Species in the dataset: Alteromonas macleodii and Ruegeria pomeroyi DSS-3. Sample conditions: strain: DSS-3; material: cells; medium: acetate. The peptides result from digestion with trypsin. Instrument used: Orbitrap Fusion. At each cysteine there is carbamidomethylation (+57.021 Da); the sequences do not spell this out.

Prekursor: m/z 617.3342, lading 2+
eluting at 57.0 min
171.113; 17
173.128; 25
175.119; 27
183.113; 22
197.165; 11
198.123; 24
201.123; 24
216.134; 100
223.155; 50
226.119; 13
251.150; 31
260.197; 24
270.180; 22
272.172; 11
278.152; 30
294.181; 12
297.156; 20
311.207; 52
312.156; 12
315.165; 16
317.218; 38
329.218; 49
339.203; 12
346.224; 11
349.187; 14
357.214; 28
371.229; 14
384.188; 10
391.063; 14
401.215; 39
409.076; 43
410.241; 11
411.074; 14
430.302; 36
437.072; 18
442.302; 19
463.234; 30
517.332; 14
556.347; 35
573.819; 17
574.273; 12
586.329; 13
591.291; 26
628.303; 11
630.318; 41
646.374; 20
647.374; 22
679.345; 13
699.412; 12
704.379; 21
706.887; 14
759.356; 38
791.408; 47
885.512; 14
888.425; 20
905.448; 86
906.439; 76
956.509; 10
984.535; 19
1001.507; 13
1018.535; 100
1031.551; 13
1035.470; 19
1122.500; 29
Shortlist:
#1 SKLNSLQNAMK, probability 0.99
Explained intensity: 40%
Bonds covered: 9 of 10
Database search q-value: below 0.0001
Observed mass: 1232.654 Da
Order taken from the database: M10-K11
Peak annotations: b2-H2O+ 198.12, b2+ 216.13, y2+ 278.15, LNS-H2O internal 297.16, b3-H2O+ 311.21, LNS internal 315.17, b3+ 329.22, y3+ 349.19, y4+ 463.23, y10++ 573.82, y5+ 591.29, y6+ 704.38, y7+ 791.41, y8-NH3+ 888.43, y8+ 905.45, b9+ 956.51, y9-NH3+ 1001.51, y9+ 1018.54